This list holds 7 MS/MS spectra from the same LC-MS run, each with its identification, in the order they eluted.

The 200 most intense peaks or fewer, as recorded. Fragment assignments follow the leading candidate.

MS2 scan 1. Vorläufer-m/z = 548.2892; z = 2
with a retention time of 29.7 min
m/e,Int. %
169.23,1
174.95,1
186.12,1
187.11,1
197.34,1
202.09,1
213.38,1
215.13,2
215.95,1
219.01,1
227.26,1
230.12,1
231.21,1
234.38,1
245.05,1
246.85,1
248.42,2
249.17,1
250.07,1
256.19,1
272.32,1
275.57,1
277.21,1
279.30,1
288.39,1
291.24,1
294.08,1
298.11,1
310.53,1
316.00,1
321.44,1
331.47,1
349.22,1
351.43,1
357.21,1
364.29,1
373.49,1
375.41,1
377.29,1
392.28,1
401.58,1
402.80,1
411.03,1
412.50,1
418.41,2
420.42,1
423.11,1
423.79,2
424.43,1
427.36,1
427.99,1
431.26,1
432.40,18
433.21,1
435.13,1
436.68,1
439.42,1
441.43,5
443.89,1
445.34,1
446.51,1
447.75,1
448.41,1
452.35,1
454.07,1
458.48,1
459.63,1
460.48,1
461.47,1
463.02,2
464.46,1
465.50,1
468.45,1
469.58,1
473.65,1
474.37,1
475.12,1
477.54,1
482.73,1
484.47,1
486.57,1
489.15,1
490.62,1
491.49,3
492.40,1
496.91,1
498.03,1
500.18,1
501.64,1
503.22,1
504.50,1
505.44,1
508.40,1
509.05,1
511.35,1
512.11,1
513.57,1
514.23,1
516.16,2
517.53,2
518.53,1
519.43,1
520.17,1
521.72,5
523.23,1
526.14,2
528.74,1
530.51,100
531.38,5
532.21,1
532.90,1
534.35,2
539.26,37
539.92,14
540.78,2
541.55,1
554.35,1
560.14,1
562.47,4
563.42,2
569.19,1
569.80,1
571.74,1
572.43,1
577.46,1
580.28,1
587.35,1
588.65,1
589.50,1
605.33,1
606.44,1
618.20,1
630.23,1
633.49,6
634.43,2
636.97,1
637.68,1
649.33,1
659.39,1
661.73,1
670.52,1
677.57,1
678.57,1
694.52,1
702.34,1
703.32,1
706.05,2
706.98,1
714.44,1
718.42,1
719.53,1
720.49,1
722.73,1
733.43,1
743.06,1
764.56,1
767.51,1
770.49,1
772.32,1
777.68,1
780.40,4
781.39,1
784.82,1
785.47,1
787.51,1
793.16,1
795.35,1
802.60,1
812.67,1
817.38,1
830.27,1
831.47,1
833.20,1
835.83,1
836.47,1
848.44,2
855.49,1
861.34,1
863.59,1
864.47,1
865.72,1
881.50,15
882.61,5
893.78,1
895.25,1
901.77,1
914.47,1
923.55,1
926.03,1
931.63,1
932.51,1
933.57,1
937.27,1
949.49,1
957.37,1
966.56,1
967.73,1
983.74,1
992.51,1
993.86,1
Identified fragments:
* 491.49 = y4
* 562.47 = y5 +A
* 633.49 = y6 +A
* 780.40 = y7 +F
* 881.50 = y8 +T
* 441.43 = y8++
* 215.13 = b2 +LT
* 432.40 = y8-H2O++
* 539.26 = precursor-H2O++
* 492.40 = y4 isotope
* 563.42 = y5 isotope
* 634.43 = y6 isotope
* 781.39 = y7 isotope
* 882.61 = y8 isotope
Proposed sequence: LTTFAANETK
Confidence in the match: near certain
Modified residues: none; Bond coverage: 5 of 9; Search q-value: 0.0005; Species: Butyrivibrio fibrisolvens

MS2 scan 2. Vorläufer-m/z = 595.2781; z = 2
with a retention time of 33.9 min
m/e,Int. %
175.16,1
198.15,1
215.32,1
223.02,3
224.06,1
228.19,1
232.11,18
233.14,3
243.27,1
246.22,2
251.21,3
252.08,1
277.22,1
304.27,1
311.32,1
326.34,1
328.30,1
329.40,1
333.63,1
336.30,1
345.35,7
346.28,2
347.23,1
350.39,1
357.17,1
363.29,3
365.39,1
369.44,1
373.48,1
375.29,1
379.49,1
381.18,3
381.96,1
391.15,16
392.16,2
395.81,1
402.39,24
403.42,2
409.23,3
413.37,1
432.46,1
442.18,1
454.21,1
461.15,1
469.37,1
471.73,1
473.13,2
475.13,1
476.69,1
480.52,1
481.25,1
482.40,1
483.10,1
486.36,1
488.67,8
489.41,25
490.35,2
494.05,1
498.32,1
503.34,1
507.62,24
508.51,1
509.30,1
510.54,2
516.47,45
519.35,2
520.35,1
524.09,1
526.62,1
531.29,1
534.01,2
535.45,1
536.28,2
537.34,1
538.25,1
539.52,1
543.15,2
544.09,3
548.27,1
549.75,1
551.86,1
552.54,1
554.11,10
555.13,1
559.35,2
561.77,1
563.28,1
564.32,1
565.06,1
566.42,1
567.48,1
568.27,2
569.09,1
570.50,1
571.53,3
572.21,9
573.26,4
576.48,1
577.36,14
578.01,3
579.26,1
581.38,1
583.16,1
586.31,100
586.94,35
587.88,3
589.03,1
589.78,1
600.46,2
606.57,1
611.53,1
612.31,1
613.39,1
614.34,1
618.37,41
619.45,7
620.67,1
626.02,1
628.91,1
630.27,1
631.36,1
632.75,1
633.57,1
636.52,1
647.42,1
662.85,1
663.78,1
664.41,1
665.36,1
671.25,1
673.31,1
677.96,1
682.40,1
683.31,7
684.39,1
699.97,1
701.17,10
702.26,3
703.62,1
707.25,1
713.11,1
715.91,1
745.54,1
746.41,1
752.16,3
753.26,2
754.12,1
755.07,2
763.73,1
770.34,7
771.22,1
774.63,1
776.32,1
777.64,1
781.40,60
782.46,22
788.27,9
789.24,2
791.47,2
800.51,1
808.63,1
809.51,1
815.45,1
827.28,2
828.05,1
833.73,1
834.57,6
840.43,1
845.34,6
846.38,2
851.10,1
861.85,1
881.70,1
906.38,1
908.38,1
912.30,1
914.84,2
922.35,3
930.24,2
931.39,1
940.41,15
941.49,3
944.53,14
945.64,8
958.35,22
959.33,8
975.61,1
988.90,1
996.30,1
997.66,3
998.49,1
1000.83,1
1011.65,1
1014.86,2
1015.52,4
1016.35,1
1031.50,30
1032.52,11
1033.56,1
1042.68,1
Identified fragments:
* 232.11 = y2 +GR
* 345.35 = y3 +I
* 402.39 = y4 +G
* 489.41 = y5 +S
* 618.37 = y6 +E
* 781.40 = y7 +Y
* 944.53 = y8 +Y
* 1031.50 = y9 +S
* 516.47 = y9++
* 246.22 = b3 +SAS
* 409.23 = b4 +Y
* 572.21 = b5 +Y
* 701.17 = b6 +E
* 788.27 = b7 +S
* 845.34 = b8 +G
* 958.35 = b9 +I
* 1015.52 = b10 +G
* 600.46 = y6-H2O
* 391.15 = b4-H2O
* 554.11 = b5-H2O
* 683.31 = b6-H2O
* 770.34 = b7-H2O
* 827.28 = b8-H2O
* 940.41 = b9-H2O
* 381.18 = a4
* 586.31 = precursor-H2O++
* 392.16 = b4-H2O isotope
* 403.42 = y4 isotope
* 490.35 = y5 isotope
* 555.13 = b5-H2O isotope
* 573.26 = b5 isotope
* 619.45 = y6 isotope
* 684.39 = b6-H2O isotope
* 702.26 = b6 isotope
* 771.22 = b7-H2O isotope
* 782.46 = y7 isotope
* 789.24 = b7 isotope
* 846.38 = b8 isotope
* 941.49 = b9-H2O isotope
* 945.64 = y8 isotope
* 959.33 = b9 isotope
* 1016.35 = b10 isotope
* 1032.52 = y9 isotope
Proposed sequence: SASYYESGIGR
Confidence in the match: near certain
Modified residues: none; Bond coverage: 9 of 10; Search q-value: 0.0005

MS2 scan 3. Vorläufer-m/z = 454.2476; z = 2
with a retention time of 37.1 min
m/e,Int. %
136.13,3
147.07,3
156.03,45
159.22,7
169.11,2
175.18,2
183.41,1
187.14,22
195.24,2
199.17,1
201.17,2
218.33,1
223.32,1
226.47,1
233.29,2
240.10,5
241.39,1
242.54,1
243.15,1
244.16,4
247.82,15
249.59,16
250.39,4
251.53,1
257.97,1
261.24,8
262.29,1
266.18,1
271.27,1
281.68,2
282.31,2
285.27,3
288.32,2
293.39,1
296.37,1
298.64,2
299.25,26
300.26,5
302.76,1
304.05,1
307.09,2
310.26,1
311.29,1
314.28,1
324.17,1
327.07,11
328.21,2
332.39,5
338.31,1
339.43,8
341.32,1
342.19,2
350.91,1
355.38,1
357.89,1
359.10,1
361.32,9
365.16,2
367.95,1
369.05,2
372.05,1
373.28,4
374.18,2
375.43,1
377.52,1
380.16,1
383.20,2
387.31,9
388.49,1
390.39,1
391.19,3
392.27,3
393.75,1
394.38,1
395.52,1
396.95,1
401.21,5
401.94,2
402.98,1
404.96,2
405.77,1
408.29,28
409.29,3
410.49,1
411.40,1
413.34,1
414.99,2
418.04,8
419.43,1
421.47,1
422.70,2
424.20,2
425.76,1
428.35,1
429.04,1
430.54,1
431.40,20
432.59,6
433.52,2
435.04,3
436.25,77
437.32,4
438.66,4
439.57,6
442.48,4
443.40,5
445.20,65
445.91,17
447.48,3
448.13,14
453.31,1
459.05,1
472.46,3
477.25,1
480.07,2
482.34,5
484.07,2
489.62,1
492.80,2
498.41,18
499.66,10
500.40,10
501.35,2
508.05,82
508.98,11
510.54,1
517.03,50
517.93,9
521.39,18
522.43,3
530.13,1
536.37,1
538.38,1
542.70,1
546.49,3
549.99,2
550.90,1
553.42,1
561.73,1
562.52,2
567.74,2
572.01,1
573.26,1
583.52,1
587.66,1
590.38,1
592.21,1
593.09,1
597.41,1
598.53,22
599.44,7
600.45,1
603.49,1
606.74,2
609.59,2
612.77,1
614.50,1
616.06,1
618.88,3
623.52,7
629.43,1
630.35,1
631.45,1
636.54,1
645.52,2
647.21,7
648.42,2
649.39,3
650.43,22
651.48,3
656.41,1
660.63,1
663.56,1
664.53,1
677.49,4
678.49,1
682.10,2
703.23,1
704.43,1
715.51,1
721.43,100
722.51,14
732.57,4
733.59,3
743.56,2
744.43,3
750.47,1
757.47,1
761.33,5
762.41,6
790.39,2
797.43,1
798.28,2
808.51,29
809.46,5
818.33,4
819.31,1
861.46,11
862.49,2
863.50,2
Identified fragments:
* 261.24 = y2 +NK
* 408.29 = y3 +F
* 521.39 = y4 +I
* 650.43 = y5 +E
* 721.43 = y6 +A
* 361.32 = y6++
* 808.51 = y7 +S
* 187.14 = b2 +VS
* 387.31 = b4 +AE
* 500.40 = b5 +I
* 244.16 = y2-NH3
* 169.11 = b2-H2O
* 482.34 = b5-H2O
* 744.43 = b7-NH3
* 159.22 = a2
* 445.20 = precursor-H2O++
* 388.49 = b4 isotope
* 409.29 = y3 isotope
* 501.35 = b5 isotope
* 522.43 = y4 isotope
* 651.48 = y5 isotope
* 722.51 = y6 isotope
* 809.46 = y7 isotope
Proposed sequence: VSAEIFNK
Confidence in the match: near certain
Modified residues: none; Bond coverage: 6 of 7; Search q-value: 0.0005; Species: Butyrivibrio fibrisolvens

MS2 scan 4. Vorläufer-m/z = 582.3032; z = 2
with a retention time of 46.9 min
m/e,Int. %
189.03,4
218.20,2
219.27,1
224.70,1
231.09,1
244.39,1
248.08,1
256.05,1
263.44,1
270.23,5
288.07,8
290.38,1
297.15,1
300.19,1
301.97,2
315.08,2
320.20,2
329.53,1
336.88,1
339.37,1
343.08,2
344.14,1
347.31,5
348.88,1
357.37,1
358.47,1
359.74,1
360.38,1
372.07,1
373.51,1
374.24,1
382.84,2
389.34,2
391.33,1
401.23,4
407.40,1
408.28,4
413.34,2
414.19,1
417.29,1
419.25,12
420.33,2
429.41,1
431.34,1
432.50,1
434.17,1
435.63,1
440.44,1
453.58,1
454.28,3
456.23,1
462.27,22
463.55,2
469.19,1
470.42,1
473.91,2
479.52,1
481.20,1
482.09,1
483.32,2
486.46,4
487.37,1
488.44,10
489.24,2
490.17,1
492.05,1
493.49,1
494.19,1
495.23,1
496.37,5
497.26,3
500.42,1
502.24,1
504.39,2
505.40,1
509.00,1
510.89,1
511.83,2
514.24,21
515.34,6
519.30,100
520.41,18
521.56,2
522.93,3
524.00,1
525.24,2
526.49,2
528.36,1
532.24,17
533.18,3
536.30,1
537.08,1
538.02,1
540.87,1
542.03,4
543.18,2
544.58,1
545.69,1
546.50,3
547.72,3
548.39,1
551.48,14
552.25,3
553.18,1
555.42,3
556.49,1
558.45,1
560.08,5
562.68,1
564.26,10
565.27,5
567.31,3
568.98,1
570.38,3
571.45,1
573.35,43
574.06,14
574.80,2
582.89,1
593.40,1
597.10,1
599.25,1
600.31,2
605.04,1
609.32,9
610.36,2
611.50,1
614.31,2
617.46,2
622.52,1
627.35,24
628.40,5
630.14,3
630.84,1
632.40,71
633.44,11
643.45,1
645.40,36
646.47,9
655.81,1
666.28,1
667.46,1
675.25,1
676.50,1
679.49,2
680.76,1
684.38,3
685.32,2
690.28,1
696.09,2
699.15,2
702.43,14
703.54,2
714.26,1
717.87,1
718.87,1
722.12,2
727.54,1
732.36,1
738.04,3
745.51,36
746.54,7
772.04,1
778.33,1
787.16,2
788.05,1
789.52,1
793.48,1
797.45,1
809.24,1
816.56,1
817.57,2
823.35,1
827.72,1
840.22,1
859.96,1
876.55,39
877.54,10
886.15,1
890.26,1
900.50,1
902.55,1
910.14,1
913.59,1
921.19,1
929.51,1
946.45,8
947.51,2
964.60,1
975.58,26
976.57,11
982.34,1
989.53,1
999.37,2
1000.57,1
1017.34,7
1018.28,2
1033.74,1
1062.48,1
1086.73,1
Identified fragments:
* 218.20 = y2 +AK
* 347.31 = y3 +E
* 462.27 = y4 +D
* 519.30 = y5 +G
* 632.40 = y6 +I
* 745.51 = y7 +L
* 876.55 = y8 +M
* 975.58 = y9 +V
* 488.44 = y9++
* 419.25 = b4
* 532.24 = b5 +L
* 645.40 = b6 +I
* 702.43 = b7 +G
* 817.57 = b8 +D
* 946.45 = b9 +E
* 614.31 = y6-H2O
* 270.23 = b3-H2O
* 401.23 = b4-H2O
* 514.24 = b5-H2O
* 627.35 = b6-H2O
* 684.38 = b7-H2O
* 617.46 = a6
* 573.35 = precursor-H2O++
* 420.33 = b4 isotope
* 515.34 = b5-H2O isotope
* 520.41 = y5 isotope
* 533.18 = b5 isotope
* 628.40 = b6-H2O isotope
* 633.44 = y6 isotope
* 646.47 = b6 isotope
* 703.54 = b7 isotope
* 746.54 = y7 isotope
* 877.54 = y8 isotope
* 947.51 = b9 isotope
* 976.57 = y9 isotope
Proposed sequence: TSVMLIGDEAK
Confidence in the match: near certain
Modified residues: none; Bond coverage: 8 of 10; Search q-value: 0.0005; Species: Butyrivibrio fibrisolvens

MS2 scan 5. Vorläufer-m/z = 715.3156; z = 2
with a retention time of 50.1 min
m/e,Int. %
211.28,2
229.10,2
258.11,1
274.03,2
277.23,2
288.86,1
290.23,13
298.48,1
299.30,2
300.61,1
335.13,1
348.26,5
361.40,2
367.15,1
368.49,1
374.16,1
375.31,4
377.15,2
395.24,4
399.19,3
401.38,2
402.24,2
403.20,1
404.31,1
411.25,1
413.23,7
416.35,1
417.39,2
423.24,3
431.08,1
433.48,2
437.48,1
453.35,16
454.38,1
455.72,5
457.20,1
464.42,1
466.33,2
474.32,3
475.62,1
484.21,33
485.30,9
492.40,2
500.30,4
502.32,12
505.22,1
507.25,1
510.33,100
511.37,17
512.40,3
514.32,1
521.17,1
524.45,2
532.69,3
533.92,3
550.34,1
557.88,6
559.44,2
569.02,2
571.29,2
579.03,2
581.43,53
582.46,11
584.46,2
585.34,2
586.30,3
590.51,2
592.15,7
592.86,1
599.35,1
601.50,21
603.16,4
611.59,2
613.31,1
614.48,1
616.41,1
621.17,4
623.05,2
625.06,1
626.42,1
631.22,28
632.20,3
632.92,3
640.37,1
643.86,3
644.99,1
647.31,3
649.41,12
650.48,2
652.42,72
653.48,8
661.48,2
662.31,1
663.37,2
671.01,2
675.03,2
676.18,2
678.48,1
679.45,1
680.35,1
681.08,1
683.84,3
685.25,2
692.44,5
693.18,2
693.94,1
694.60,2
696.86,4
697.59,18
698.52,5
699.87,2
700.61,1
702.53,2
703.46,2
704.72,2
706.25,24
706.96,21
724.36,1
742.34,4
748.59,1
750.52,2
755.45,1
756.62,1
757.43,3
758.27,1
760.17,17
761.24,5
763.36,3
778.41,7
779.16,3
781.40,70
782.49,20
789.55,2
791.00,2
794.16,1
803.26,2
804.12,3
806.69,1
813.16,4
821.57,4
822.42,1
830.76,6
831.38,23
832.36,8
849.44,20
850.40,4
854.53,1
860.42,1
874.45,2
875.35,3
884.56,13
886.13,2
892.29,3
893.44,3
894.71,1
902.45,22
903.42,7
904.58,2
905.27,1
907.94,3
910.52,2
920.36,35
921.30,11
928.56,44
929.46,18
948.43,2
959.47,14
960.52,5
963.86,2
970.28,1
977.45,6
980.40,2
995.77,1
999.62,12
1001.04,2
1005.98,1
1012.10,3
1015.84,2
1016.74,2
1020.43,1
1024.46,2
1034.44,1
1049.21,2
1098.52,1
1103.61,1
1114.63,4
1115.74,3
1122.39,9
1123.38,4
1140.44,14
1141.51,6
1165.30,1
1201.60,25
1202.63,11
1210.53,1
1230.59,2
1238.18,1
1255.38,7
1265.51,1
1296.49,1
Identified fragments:
* 290.23 = y2 +DR
* 453.35 = y3 +Y
* 510.33 = y4 +G
* 581.43 = y5 +A
* 652.42 = y6 +A
* 781.40 = y7 +E
* 928.56 = y8 +F
* 999.62 = y9 +A
* 1114.63 = y10 +D
* 1201.60 = y11 +S
* 601.50 = y11++
* 502.32 = b5
* 649.41 = b6 +F
* 778.41 = b7 +E
* 849.44 = b8 +A
* 920.36 = b9 +A
* 977.45 = b10 +G
* 1140.44 = b11 +Y
* 763.36 = y7-H2O
* 910.52 = y8-H2O
* 413.23 = b4-H2O
* 484.21 = b5-H2O
* 831.38 = b8-H2O
* 902.45 = b9-H2O
* 959.47 = b10-H2O
* 474.32 = a5
* 706.25 = precursor-H2O++
* 454.38 = y3 isotope
* 485.30 = b5-H2O isotope
* 511.37 = y4 isotope
* 582.46 = y5 isotope
* 650.48 = b6 isotope
* 653.48 = y6 isotope
* 782.49 = y7 isotope
* 832.36 = b8-H2O isotope
* 850.40 = b8 isotope
* 903.42 = b9-H2O isotope
* 921.30 = b9 isotope
* 929.46 = y8 isotope
* 960.52 = b10-H2O isotope
* 1115.74 = y10 isotope
* 1141.51 = b11 isotope
* 1202.63 = y11 isotope
Proposed sequence: EVSDAFEAAGYDR
Confidence in the match: near certain
Modified residues: none; Bond coverage: 10 of 12; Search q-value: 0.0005; Species: Butyrivibrio fibrisolvens

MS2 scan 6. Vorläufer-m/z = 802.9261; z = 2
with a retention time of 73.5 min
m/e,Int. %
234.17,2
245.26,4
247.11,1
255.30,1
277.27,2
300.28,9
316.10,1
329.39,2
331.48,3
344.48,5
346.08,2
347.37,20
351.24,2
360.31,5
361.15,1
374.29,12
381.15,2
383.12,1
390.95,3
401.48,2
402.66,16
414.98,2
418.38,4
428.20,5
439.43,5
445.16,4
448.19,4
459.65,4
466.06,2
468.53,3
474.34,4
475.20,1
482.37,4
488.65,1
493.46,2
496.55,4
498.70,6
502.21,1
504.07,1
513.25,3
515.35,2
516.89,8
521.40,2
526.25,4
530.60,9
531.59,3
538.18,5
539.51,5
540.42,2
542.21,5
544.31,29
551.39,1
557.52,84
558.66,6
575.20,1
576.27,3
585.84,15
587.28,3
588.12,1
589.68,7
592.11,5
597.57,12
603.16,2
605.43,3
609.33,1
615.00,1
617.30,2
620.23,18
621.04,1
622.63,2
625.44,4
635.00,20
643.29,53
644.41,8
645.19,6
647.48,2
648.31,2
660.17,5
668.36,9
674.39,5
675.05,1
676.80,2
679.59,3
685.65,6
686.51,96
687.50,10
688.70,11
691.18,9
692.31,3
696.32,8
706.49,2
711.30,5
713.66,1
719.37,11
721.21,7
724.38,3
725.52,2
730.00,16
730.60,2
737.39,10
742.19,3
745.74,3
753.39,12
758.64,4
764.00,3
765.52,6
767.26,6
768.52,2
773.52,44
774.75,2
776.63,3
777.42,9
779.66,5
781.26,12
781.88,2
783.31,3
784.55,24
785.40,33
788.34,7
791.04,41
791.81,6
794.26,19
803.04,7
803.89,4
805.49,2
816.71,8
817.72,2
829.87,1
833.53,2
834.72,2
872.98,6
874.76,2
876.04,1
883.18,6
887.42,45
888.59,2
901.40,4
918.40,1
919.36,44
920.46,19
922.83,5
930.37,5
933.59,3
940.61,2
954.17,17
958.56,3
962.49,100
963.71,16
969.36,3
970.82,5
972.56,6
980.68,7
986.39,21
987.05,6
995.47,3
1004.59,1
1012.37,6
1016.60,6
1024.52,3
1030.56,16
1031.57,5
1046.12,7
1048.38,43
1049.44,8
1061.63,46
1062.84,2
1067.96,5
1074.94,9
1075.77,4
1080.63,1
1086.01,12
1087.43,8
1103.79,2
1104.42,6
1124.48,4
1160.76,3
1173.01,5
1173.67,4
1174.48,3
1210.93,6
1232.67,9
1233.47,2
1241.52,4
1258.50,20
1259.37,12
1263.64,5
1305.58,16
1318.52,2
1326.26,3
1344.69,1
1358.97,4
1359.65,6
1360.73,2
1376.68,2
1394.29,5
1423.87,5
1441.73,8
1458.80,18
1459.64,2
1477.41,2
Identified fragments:
* 347.37 = y3 +TVK
* 557.52 = y5 +PL
* 686.51 = y6 +E
* 962.49 = y8 +YI
* 1061.63 = y9 +V
* 1305.58 = y11 +DE
* 300.28 = b3 +DIA
* 544.31 = b5 +DE
* 643.29 = b6 +V
* 919.36 = b8 +YI
* 1048.38 = b9 +E
* 1258.50 = b11 +PL
* 1458.80 = b13 +TV
* 668.36 = y6-H2O
* 1173.67 = y10-NH3
* 526.25 = b5-H2O
* 788.34 = b7-H2O
* 901.40 = b8-H2O
* 1030.56 = b9-H2O
* 794.26 = precursor-H2O++
* 558.66 = y5 isotope
* 644.41 = b6 isotope
* 687.50 = y6 isotope
* 920.46 = b8 isotope
* 1031.57 = b9-H2O isotope
* 1049.44 = b9 isotope
* 1174.48 = y10-NH3 isotope
* 1259.37 = b11 isotope
* 1459.64 = b13 isotope
Proposed sequence: DIADEVYIEPLTVK
Confidence in the match: near certain
Modified residues: none; Bond coverage: 7 of 13; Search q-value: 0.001; Species: Butyrivibrio fibrisolvens

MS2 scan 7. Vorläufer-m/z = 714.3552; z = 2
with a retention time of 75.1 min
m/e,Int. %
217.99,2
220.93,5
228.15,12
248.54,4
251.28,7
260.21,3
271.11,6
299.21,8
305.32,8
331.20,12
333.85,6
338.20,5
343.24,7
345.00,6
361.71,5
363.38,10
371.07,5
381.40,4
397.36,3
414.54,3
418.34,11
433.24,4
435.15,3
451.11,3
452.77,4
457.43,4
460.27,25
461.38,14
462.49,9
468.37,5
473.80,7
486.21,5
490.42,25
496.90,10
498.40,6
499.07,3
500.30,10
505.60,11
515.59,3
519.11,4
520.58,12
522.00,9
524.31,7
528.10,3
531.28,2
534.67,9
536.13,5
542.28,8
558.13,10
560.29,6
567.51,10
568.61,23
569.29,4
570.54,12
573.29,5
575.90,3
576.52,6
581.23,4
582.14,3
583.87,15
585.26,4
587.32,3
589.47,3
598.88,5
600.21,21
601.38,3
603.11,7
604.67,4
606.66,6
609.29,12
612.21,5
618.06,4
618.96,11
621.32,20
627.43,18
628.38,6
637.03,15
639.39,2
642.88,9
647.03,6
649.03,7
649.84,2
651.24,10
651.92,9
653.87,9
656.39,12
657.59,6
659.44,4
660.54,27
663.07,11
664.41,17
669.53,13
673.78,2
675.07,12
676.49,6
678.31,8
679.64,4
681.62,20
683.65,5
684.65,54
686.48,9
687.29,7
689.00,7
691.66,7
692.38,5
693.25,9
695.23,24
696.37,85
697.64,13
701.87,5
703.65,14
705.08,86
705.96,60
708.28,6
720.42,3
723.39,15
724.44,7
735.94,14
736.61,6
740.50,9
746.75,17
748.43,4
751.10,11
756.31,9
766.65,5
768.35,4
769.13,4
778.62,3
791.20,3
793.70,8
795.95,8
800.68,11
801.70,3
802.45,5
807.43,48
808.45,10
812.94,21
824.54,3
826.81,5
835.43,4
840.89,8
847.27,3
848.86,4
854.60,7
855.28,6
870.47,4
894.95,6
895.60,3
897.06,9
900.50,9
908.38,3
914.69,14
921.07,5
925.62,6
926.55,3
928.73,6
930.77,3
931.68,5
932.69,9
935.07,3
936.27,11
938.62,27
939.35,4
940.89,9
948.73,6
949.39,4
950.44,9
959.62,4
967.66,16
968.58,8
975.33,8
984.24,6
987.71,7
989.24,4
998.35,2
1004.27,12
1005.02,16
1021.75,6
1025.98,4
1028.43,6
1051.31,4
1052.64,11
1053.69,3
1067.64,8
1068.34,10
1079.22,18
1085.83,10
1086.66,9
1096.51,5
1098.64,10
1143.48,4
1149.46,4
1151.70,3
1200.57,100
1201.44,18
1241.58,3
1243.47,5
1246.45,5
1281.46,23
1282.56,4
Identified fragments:
* 260.21 = y2 +LK
* 490.42 = y4 +ET
* 660.54 = y6 +GL
* 807.43 = y7 +F
* 1200.57 = y10 +DDY
* 228.15 = b2 +NI
* 621.32 = b5 +DDY
* 768.35 = b6 +F
* 938.62 = b8 +GL
* 1281.46 = b11 +ETL
* 705.08 = precursor-H2O++
* 808.45 = y7 isotope
* 1201.44 = y10 isotope
* 1282.56 = b11 isotope
Proposed sequence: NIDDYFGLETLK
Confidence in the match: near certain
Modified residues: none; Bond coverage: 6 of 11; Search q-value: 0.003; Species: Butyrivibrio fibrisolvens

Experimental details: The proteins underwent trypsin digestion. For these spectra the fragmentation method was CID. Fragment tolerance: 0.5 m/z.